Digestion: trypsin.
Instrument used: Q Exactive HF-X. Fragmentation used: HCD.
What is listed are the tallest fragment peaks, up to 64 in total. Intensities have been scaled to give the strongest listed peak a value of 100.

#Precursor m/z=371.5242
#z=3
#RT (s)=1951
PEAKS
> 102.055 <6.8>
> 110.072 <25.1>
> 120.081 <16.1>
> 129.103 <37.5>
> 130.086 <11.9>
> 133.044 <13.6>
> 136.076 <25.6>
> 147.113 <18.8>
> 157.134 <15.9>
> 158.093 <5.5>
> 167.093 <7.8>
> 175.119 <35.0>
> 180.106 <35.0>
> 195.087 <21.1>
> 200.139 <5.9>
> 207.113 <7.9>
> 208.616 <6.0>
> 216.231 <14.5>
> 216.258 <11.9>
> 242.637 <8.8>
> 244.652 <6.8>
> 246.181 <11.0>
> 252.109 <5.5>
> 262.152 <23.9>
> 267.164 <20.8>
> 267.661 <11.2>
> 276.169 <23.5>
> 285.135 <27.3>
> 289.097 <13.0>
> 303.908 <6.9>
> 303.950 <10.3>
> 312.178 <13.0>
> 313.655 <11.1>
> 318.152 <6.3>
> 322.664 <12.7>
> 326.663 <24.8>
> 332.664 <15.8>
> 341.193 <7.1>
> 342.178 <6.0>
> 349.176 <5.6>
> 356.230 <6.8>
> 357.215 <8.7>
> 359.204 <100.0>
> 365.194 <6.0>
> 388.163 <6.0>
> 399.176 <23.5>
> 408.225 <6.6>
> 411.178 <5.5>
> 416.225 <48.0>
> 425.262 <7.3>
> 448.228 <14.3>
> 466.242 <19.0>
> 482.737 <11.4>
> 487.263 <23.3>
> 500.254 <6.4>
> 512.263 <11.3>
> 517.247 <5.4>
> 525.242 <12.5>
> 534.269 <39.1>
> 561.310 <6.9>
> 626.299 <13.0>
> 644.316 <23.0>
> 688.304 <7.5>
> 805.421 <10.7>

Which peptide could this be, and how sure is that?
FHNLNAGPSR
Estimated confidence: very high, 99%
Could also be: none close

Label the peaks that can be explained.
110.072,imm. H
120.081,imm. F
158.093,y(1)-NH3
175.119,y(1)
180.106,y(3)^2+
208.616,y(4)^2+
252.109,int(HN)
262.152,y(2)
285.135,b(2)
313.655,b(5)^2+
341.193,y(3)-H2O
342.178,y(3)-NH3
349.176,b(6)^2+
359.204,y(3)
365.194,int(HNL)
399.176,b(3)
416.225,y(4)
487.263,y(5)
512.263,b(4)
626.299,b(5)

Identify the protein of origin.
Glycerol-3-phosphate dehydrogenase, mitochondrial (Gpd2, Q64521), residues 454 to 463.